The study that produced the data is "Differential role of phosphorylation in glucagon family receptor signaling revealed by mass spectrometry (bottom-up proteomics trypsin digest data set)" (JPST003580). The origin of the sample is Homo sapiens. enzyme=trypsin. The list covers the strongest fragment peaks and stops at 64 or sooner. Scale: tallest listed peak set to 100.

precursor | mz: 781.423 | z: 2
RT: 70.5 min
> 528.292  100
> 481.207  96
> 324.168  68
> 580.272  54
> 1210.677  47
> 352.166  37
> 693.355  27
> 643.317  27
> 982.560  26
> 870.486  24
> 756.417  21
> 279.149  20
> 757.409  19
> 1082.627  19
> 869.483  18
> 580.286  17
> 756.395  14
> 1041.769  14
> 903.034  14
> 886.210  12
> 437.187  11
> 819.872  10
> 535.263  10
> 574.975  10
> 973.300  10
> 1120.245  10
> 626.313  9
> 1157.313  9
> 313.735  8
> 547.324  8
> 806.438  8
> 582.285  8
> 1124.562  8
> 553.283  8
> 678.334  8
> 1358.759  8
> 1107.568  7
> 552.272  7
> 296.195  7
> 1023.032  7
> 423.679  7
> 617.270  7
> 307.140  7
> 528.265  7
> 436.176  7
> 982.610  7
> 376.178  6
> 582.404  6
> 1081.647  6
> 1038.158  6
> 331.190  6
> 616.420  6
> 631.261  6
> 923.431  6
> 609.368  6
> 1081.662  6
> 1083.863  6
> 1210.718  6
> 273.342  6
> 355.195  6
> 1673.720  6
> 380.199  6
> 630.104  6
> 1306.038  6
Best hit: [Carbamidomethyl]-FFEVILIDPFHK - likely
Measured neutral mass: 1560.831 Da
Fragment matches: a2 (324.168); b2 (352.166); b3 (481.207); y4 (528.292); b4 (580.272); y5 (643.317); b5 (693.355); y6 (756.395); b6 (806.438); y7 (869.483); y8 (982.560); y9 (1081.647); y10 (1210.677)